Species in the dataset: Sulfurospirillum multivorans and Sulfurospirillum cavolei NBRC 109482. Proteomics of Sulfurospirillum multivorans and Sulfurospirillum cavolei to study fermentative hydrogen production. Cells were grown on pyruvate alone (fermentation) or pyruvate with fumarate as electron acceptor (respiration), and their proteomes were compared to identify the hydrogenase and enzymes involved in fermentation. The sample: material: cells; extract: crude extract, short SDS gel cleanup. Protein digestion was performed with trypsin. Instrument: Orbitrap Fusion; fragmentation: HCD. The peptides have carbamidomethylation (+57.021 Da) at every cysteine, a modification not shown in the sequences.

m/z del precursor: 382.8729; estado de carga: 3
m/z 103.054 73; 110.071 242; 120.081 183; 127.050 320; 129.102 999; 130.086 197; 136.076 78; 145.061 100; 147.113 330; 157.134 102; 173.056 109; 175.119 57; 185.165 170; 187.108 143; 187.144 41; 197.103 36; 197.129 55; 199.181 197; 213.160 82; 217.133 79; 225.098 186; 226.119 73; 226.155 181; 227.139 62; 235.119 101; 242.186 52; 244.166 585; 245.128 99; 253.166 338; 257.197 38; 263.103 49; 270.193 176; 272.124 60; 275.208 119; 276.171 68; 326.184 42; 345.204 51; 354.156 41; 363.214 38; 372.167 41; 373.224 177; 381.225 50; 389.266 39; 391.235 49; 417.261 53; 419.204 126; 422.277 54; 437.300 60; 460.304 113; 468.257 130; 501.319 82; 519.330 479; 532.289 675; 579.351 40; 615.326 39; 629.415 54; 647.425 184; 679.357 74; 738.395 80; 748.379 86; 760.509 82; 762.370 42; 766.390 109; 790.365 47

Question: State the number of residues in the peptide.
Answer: Length: 9 residues.

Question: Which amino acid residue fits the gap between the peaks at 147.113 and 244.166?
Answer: The gap comes to 97.053. The residue that fits is proline (P), residue mass 97.053.

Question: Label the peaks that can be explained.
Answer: 147.113 y1; 244.166 y2; 381.225 y3; 468.257 y4; 615.326 y5; 270.193 b2; 417.261 b3; 532.289 b4; 679.357 b5; 766.390 b6; 129.102 y1-H2O; 130.086 y1-NH3; 226.155 y2-H2O; 227.139 y2-NH3; 363.214 y3-H2O; 226.119 y4-NH3^2; 253.166 b2-NH3; 748.379 b6-H2O; 389.266 a3; 738.395 a6; 354.156 internal FSH-H2O; 372.167 internal FSH; 419.204 internal RFD; 110.071 imm(H); 120.081 imm(F)

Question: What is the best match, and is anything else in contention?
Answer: LRFDFSHPK
Assignment confidence: 0.99
Looks chimeric with: GDVLIKPFKK (3+), giving 173.056 b2; 272.124 b3; 275.208 y2; 422.277 y3; 519.330 y4; 647.425 y5; 760.509 y6